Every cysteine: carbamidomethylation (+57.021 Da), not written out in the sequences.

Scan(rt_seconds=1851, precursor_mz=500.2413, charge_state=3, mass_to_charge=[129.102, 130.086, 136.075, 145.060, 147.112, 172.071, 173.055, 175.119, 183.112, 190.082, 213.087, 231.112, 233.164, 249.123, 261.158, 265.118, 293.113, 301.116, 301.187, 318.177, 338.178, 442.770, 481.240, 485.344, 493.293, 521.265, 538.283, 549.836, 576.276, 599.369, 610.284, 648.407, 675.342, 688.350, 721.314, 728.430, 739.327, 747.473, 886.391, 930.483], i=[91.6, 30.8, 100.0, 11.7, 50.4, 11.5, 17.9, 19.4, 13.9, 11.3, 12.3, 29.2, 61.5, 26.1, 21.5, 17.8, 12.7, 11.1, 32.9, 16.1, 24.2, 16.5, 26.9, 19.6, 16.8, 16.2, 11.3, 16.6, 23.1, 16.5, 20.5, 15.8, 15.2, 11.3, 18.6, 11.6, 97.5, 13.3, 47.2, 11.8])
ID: EFYESDGELKPGK [highly likely, 90%]
Mods: none
Molecular formula: C67H99N15O24
Calculated mass: 1497.6987 Da
Error: +2.2 ppm
Intensity explained: 35%
Bond coverage: 4 of 12
Neutral mass: 1497.702 Da
Matched peaks: 129.102 -> y1-H2O | 130.086 -> y1-NH3 | 136.075 -> immonium Y | 147.112 -> y1 | 249.123 -> a2 | 301.187 -> y3 | 521.265 -> y10-H2O 2+ | 728.430 -> y7 | 930.483 -> y9

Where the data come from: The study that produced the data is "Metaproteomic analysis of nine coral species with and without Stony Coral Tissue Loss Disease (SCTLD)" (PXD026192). Coral skeleton with tissue was lysed in 5% SDS by brushing and tip sonication, then reduced (DTT), alkylated (CAA) and trypsin-digested on micro S-traps; label-free bottom-up LC-MS/MS on an Orbitrap Fusion Lumos. Sample details: organism: Dichocoenia stokesii; material: coral nubbin (tissue with skeleton). Peptides were generated by digestion with trypsin. Mass spectrometer used: Orbitrap Fusion Lumos.